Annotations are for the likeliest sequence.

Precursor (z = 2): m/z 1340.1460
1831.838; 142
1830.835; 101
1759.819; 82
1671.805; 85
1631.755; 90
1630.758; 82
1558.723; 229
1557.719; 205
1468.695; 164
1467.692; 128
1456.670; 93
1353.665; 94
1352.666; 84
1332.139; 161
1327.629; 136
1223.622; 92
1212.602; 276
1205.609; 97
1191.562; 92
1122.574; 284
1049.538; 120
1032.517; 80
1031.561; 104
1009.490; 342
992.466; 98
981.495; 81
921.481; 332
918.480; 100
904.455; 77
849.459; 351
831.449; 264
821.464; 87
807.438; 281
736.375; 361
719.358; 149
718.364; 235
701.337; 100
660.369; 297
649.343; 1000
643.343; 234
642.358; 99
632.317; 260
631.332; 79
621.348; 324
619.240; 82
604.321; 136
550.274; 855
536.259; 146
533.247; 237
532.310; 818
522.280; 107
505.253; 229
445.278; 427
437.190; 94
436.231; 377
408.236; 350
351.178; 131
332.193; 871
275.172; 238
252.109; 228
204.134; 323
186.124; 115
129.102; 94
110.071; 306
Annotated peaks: [(110.071, "imm(H)"), (129.102, "y1-H2O"), (186.124, "y2-H2O"), (204.134, "y2"), (252.109, "int HN"), (275.172, "y3"), (332.193, "y4"), (351.178, "int HNV"), (408.236, "a4"), (436.231, "b4"), (437.190, "int GQHN"), (445.278, "y5"), (522.280, "a5"), (532.310, "y6"), (533.247, "b5-NH3"), (550.274, "b5"), (621.348, "a6"), (631.332, "b6-H2O"), (632.317, "b6-NH3"), (642.358, "y7-H2O"), (643.343, "y7-NH3"), (649.343, "b6"), (660.369, "y7"), (718.364, "b7-H2O"), (736.375, "b7"), (807.438, "y8"), (821.464, "a8"), (831.449, "b8-H2O"), (849.459, "b8"), (904.455, "y9-NH3"), (921.481, "y9"), (981.495, "a9"), (992.466, "b9-NH3"), (1009.490, "b9"), (1032.517, "y10-NH3"), (1049.538, "y10"), (1122.574, "b10"), (1205.609, "b11-H2O"), (1212.602, "y11"), (1223.622, "b11"), (1327.629, "y12"), (1352.666, "b12"), (1353.665, "b12 isotope"), (1456.670, "y13"), (1467.692, "b13"), (1468.695, "b13 isotope"), (1557.719, "y14"), (1558.723, "y14 isotope"), (1630.758, "b14"), (1631.755, "b14 isotope"), (1830.835, "y16"), (1831.838, "y16 isotope")]
Best hit: LGQHNVSLC[+57.0215]ITEDYQNFQSLGAGK, confident
PTMs: carbamidomethylation on C9 | Elemental formula: C115H179N33O39S | Monoisotopic mass: 2678.2759 Da | Share of listed intensity explained: 90% | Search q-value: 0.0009 | Precursor neutral mass: 2678.277 Da | Order not fixed by the main ion series: L1-H4, G23-K24

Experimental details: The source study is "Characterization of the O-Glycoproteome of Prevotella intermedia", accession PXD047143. The sample was obtained from Prevotella intermedia ATCC 25611 = DSM 20706. Experimental condition: strain: ATCC 25611. Proteolytic enzyme: trypsin. The instrument was Orbitrap Fusion Lumos.